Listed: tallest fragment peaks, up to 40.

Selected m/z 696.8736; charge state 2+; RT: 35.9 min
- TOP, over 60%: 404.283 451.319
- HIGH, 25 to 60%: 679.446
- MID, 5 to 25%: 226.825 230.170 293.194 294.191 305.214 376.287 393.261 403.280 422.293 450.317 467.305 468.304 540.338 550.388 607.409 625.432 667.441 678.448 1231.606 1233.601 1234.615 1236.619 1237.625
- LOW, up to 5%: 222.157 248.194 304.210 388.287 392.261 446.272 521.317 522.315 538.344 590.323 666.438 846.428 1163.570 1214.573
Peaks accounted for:
y4	446.272
y8	846.428
tag ion	305.214
Peptide call: (+304.21)-NQAAEESLAR 60%

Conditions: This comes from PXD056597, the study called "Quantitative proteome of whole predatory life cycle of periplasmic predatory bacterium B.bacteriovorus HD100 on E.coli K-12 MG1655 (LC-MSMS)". Sample organism: Bdellovibrio bacteriovorus HD100. Conditions of this sample: strain: HD100 and K-12 MG1655; material: cell pellet; genotype: wild type; medium: Ca/HEPES buffer. The digestion used trypsin. Acquisition instrument: Orbitrap Fusion Lumos.